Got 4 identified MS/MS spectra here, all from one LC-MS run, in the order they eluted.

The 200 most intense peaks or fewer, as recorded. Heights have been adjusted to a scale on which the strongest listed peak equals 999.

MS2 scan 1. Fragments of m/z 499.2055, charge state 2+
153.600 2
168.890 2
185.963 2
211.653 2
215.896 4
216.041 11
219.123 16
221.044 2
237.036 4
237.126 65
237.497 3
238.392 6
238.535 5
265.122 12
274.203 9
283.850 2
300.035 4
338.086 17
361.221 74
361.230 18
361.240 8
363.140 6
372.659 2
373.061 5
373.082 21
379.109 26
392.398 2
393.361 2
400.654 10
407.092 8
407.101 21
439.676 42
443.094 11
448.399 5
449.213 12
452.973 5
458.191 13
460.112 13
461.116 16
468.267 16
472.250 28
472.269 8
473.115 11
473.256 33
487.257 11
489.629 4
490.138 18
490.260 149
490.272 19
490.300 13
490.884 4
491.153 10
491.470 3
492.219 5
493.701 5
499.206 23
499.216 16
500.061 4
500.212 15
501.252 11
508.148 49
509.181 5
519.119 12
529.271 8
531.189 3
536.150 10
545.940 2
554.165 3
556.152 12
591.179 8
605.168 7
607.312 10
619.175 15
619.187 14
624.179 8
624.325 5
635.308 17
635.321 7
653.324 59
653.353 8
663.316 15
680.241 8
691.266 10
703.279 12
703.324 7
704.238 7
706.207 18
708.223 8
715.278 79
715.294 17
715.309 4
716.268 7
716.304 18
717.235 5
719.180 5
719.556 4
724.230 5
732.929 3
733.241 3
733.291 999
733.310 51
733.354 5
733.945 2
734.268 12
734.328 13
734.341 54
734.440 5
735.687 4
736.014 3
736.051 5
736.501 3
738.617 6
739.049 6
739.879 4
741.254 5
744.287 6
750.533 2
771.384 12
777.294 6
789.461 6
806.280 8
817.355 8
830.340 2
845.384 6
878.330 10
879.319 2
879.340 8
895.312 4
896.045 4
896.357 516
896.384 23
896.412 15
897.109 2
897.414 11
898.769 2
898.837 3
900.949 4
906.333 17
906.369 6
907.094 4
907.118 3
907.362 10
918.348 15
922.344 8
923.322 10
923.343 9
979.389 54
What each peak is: 216.041 imm. Y(ph) | 237.126 a2 | 265.122 b2 | 361.221 y3 | 373.082 int(Y(ph)E) | 407.101 int(YY(ph)) | 439.676 y6-H2O++ | 460.112 int(Y(ph)ES) | 472.250 y4-H2O | 490.138 b3-H2O | 490.260 y4 | 499.206 p++ | 508.148 b3 | 619.175 b4-H2O | 706.207 b5-H2O | 715.278 y5-H2O | 716.268 y5-NH3 | 724.230 b5 | 733.291 y5 | 878.330 y6-H2O | 879.319 y6-NH3 | 879.340 y6-H2O M+1 | 896.357 y6
Peptide call: TYY(ph)ESVR
Posterior probability: 99%

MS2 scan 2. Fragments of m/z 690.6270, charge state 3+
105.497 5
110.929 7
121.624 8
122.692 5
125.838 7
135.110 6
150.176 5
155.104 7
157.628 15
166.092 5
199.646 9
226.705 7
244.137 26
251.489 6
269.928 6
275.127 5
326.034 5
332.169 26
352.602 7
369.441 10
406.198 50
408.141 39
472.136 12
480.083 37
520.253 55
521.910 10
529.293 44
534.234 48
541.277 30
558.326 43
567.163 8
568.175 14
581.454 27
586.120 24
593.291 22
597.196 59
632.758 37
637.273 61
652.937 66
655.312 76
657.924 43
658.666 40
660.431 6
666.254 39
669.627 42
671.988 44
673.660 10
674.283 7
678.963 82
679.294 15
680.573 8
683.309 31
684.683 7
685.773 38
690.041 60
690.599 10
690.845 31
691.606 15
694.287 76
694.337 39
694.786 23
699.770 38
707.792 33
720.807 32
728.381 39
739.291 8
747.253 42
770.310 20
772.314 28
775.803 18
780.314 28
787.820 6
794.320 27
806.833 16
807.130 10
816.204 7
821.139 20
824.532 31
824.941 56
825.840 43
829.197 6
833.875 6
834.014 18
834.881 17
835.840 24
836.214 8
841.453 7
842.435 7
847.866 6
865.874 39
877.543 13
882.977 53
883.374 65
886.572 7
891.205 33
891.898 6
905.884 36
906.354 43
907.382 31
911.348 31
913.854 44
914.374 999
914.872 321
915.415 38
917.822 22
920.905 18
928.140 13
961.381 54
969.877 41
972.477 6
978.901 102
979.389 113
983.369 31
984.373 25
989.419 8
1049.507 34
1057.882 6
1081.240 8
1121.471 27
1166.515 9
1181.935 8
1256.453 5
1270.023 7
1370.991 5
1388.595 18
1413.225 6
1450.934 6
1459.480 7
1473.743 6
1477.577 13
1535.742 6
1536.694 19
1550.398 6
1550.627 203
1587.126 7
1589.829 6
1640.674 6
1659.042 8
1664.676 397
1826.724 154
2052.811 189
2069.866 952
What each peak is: 406.198 b3 | 593.291 y5 | 637.273 y10++ | 652.937 y15+++ | 655.312 a5 | 683.309 b5 | 685.773 y11-NH3++ | 694.287 y11++ | 694.786 y11++ M+1 | 739.291 b11++ | 780.314 b6-NH3 | 914.374 y14++ | 914.872 y14++ M+1 | 969.877 y15-H2O++ | 978.901 y15++ | 1477.577 b11 | 1550.627 y12 | 1664.676 y13 | 2069.866 p
Peptide call: LEYNYNSHNVY(ph)IM(ox)ADK
Posterior probability: 90%

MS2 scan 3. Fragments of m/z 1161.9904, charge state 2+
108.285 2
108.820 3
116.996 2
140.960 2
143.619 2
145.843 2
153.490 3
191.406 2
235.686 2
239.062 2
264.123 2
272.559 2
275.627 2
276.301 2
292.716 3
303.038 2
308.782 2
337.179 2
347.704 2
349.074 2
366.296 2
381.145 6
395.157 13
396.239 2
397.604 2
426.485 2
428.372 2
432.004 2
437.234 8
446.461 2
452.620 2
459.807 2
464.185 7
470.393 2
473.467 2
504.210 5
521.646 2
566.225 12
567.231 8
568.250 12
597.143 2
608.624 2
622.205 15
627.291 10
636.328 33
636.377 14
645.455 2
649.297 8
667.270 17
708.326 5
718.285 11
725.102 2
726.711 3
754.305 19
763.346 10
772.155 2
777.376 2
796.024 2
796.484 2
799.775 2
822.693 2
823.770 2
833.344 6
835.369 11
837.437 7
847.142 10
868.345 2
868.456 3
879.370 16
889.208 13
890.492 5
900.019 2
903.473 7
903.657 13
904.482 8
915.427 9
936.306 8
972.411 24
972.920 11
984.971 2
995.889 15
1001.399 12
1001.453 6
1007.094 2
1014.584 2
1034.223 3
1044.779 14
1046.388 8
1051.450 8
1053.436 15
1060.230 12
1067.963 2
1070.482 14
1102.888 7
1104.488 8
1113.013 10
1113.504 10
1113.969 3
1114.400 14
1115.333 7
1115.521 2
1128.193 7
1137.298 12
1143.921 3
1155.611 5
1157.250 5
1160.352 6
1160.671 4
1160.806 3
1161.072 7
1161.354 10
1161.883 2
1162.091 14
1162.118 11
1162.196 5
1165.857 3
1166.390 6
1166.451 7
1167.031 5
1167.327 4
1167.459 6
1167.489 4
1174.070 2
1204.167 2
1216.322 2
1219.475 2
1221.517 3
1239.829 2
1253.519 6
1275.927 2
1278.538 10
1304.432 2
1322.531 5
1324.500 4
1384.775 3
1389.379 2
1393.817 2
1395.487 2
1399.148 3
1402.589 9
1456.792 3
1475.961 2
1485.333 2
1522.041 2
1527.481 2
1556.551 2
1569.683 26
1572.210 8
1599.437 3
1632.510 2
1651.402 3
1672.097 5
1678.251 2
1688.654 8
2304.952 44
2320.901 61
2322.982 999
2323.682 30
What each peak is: 566.225 b4 | 567.231 b4 M+1 | 636.328 y6 | 667.270 b5 | 754.305 b6 | 833.344 b7-H2O | 879.370 y17++ | 903.473 y9 | 904.482 y9 M+1 | 972.411 y18++ | 972.920 y18++ M+1 | 1051.450 b9 | 1070.482 y10 | 1113.013 p-H3PO4++ | 1166.451 b10 | 1167.459 b10 M+1 | 1322.531 b12-H3PO4 | 1556.551 b14-H2O | 1569.683 y15
Peptide call: YSEWTSPAEDSS(ph)PGISLSSSR
Posterior probability: 85%
Alternative assignments: something unlisted 15%

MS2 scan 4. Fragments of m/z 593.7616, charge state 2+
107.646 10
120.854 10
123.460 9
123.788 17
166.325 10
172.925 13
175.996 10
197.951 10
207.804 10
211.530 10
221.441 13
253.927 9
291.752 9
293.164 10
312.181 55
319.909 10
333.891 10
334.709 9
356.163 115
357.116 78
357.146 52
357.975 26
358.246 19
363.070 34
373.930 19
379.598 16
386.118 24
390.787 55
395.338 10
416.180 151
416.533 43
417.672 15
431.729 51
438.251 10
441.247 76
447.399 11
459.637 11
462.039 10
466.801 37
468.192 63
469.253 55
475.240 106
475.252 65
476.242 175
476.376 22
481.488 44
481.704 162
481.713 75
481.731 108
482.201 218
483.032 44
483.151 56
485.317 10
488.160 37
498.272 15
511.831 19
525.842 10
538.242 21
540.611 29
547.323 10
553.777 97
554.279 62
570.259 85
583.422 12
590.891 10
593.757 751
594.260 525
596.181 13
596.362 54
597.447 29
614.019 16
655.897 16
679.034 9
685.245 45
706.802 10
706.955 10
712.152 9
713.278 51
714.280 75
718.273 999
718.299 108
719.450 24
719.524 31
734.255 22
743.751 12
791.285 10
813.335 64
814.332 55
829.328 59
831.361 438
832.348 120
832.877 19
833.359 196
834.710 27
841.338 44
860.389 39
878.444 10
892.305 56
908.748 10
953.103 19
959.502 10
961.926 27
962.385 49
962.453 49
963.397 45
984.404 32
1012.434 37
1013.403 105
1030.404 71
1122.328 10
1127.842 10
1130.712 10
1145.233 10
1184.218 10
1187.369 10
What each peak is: 312.181 y2 | 356.163 b3 | 416.180 y5++ | 469.253 b4 | 475.240 y3 | 481.704 y6++ | 488.160 int(MLY(ph)) | 538.242 y7++ | 593.757 p++ | 594.260 p++ M+1 | 718.273 y4 | 831.361 y5 | 962.385 y6 | 963.397 y6 M+1
Peptide call: (pyro)-QLMLY(ph)YHR
Posterior probability: 95%

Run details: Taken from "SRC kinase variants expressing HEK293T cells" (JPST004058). Sample source (organism): Homo sapiens. Sample conditions: strain: HEK293T; material: cell lysate; extract: TiO2 phosphopeptide enrichment. The sample was digested using trypsin.